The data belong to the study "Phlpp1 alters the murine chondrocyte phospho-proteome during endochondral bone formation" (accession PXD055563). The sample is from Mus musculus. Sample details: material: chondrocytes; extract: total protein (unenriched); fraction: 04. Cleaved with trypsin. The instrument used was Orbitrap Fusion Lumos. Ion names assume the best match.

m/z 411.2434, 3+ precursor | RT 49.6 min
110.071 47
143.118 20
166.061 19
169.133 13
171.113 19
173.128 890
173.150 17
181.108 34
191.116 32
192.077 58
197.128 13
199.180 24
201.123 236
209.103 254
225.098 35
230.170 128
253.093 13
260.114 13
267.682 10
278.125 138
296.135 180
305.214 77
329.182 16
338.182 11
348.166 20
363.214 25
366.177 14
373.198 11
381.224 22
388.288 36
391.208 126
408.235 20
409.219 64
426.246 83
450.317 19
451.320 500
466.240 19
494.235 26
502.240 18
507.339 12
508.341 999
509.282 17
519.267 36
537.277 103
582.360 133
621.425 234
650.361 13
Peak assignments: 451.320 [y1] | 209.103 [b2] | 296.135 [b3] | 278.125 [b3-H2O] | 582.360 [y2] | 391.208 [b7++] | 537.277 [b5] | 305.214 [intact tag] | 409.219 [b4] | 110.071 [imm. H] | 519.267 [b5-H2O] | 181.108 [a2] | 381.224 [a4] | 466.240 [int. HSIQ] | 509.282 [a5] | 329.182 [int. SIQ] | 650.361 [b6] | 338.182 [int. HSI]
Proposed peptide: AHSIQIMK[+304.2071] - secure
Modifications: a TMTpro tag on K8; Formula: C48[13C]7H95N13[15N]2O14S; Calculated monoisotopic mass: 1230.7079 Da; Precursor error: +0.4 ppm; Share of listed intensity explained: 37%; Cleavages seen: 6 of 7